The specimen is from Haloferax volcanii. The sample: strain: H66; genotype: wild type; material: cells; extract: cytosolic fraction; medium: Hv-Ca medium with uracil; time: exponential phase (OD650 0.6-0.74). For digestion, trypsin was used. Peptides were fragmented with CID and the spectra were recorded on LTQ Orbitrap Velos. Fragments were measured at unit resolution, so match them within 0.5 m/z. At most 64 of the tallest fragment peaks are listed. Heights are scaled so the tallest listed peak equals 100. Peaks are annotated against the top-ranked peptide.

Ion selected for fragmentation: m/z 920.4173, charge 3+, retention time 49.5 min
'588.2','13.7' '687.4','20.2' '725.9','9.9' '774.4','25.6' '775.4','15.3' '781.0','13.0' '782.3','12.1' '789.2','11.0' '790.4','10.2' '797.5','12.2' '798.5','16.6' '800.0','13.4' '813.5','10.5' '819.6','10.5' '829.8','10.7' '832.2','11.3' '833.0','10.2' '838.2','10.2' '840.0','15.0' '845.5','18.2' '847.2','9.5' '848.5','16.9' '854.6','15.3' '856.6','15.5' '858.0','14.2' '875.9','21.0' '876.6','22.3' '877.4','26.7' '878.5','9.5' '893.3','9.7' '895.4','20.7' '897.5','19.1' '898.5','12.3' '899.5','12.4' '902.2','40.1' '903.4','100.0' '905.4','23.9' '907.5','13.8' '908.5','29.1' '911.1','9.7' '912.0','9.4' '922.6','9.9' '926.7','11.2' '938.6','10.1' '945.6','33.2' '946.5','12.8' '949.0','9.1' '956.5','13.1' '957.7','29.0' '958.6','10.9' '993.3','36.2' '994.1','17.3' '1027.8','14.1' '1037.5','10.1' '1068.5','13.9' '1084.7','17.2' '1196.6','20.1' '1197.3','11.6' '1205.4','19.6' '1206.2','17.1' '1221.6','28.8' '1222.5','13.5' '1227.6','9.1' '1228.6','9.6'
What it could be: unidentified
Observed mass: 2758.230 Da